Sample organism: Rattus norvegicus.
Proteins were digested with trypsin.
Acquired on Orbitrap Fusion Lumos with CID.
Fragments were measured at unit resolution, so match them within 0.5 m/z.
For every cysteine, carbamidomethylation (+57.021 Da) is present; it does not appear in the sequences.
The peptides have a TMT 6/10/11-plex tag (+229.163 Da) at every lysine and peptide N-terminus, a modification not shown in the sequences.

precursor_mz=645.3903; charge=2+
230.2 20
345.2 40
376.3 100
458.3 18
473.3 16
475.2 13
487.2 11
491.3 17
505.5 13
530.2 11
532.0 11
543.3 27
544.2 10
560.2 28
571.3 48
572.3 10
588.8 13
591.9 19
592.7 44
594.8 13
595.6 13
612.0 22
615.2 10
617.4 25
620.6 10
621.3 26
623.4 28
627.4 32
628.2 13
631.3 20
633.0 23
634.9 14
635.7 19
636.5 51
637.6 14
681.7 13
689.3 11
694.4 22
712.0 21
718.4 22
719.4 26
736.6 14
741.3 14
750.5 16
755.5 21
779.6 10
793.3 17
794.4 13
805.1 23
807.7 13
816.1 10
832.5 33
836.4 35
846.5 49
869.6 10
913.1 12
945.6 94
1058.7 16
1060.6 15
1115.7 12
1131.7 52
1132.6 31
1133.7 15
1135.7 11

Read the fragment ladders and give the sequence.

The neutral mass of the precursor (m/z 645.3903, 2+) is 1288.766 Da.

y series, read from the C-terminus, beginning at water plus a proton (19.018):
y(n) 572.3: +553.3 = a gap, not read here
y(n) 719.4: +147.1 = F
y(n) 832.5: +113.1 = L/I
y(n) 945.6: +113.1 = L/I
MH+ - last y ion: 344.2 = D with the terminal +229.16

b series from the N-terminal end, starting value H+ (1.007):
b2 458.3: +457.3 = possibly D + L/I, or E + V, or M + P, or N + N, after taking off the terminal +229.16
b3 571.3: +113.0 = L/I
b4 718.4: +147.1 = F
b5 846.5: +128.1 = Q
b7 1058.7: +212.2 = possibly D + P, or L/I + V
b8 1115.7: +57.0 = G
The whole peptide (MH+ - H2O) lies 156.1 above the last b ion, matching R

These singly charged ions give only part of the sequence: DLLFQ<212.2>GR. Each L may be isoleucine.

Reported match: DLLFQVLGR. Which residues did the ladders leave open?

VL accounts for the 212.2 gap (calc. 212.152).
Peptide mass: 1288.771 Da (calculated).

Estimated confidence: 99%
Identified fragments: 945.6 y8, 636.5 prec-H2O 2+, 846.5 b5, 571.3 b3, 345.2 y3 or b1, 832.5 y7, 719.4 y6, 718.4 b4, 458.3 b2, 473.3 y8 2+, 1058.7 b7, 1115.7 b8, 572.3 y5